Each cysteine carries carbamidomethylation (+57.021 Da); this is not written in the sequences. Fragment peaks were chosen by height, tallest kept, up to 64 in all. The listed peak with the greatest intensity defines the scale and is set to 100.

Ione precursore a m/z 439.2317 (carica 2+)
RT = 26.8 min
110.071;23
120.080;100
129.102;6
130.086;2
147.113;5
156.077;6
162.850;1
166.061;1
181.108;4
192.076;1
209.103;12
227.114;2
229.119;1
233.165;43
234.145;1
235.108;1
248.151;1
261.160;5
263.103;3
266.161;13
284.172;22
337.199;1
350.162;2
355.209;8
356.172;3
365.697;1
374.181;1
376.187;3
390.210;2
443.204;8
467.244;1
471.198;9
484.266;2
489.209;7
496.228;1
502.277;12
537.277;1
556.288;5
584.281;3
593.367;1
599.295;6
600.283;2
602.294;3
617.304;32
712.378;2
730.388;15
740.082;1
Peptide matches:
1) FLDFAHK [secure]
Mods: none
Mass error: -0.6 ppm
Explained intensity: 87%
Cleavages seen: 6 of 6
Source protein: Candidate d-4,5 unsaturated beta-glycuronidase Glycoside hydrolase family 88 (Fjoh_2406, A5FH92)
Peaks accounted for: 120.080 (imm(F)); 233.165 (a2); 617.304 (y5); 110.071 (imm(H)); 284.172 (y2); 730.388 (y6); 266.161 (y2-H2O); 209.103 (internal-AH); 502.277 (y4); 471.198 (internal-DFAH); 355.209 (y3); 599.295 (y5-H2O); 129.102 (y1-H2O); 261.160 (b2); 147.113 (y1); 181.108 (internal-AH-CO); 376.187 (b3); 356.172 (internal-FAH); 263.103 (internal-DF); 130.086 (y1-NH3); 712.378 (y6-H2O); 484.266 (y4-H2O); 600.283 (y5-NH3); 229.119 (internal-LD); 235.108 (internal-DF-CO); 337.199 (y3-H2O); 365.697 (y6++)

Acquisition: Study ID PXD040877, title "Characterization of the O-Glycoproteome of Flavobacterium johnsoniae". The origin of the sample is Flavobacterium johnsoniae UW101. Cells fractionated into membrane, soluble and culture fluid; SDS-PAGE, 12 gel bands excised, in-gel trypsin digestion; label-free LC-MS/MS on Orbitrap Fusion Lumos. Conditions of this sample: strain: UW101; extract: SDS-PAGE gel bands, trypsin digest. Enzymatic digestion was performed using trypsin. Instrument | Orbitrap Fusion Lumos.